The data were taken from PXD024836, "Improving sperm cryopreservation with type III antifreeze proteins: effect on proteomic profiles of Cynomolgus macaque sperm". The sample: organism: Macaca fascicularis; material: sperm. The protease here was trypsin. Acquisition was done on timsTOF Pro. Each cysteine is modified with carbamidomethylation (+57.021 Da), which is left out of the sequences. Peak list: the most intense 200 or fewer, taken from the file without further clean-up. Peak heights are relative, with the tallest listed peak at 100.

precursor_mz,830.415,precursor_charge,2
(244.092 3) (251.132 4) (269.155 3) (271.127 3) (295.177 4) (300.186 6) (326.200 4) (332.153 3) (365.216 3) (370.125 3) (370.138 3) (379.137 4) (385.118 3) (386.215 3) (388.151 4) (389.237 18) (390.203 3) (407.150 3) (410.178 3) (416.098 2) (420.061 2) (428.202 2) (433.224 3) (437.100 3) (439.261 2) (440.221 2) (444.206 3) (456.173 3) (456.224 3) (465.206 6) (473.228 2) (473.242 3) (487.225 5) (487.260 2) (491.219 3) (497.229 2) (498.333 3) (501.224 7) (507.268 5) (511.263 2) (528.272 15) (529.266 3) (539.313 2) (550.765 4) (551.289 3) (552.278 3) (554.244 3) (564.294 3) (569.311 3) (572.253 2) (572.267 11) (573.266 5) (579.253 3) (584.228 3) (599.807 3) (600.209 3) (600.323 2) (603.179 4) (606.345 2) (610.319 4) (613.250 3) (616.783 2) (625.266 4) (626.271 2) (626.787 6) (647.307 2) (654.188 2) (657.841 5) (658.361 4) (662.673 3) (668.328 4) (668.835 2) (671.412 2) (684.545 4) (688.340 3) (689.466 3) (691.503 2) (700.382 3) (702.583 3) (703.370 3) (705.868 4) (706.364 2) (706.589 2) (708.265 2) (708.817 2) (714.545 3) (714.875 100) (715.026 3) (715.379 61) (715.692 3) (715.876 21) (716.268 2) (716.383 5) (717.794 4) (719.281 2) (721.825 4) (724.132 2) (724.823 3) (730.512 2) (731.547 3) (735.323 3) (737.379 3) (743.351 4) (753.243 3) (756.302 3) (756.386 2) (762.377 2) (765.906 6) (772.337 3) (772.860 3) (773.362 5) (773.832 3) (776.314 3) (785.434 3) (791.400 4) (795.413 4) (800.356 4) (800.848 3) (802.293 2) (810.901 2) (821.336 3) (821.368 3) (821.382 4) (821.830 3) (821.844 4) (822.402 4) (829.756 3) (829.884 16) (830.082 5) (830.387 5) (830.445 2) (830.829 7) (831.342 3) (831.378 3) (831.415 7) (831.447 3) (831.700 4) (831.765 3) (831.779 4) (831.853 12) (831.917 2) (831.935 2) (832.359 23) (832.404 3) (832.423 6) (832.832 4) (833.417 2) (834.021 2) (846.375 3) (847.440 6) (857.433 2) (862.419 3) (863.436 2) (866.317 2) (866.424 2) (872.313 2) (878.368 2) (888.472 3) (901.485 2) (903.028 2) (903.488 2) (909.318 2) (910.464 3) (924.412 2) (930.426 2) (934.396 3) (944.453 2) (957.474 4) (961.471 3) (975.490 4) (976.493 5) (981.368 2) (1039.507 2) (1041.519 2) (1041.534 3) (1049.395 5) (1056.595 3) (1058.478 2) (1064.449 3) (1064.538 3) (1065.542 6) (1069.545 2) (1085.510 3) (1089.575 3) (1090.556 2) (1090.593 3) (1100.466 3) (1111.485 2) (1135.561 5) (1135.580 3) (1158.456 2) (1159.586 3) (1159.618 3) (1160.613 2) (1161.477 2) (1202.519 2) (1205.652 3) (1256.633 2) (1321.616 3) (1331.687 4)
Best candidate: DAGGSIAIQEESIIEK
Conf.: fairly high, 90%
Close rivals: n/a
Calculated monoisotopic mass: 1658.8363 Da
Bonds covered: 8 of 15
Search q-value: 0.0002
Order not shown by the fragments: D1-A2, G4-S5, E10-I13, I14-K16
Annotated peaks:
y(3): 389.237
b(7): 572.267
b(6): 501.224
y(7): 847.440
b(7) 13C: 573.266
y(8): 975.490
b(5): 388.151
y(8)-H2O: 957.474
b(9)-H2O: 795.413
y(14)++: 737.379
y(6)-H2O: 700.382
b(3): 244.092
b(7)-H2O: 554.244
b(5)-H2O: 370.138
y(10): 1159.618
y(10) 13C: 1160.613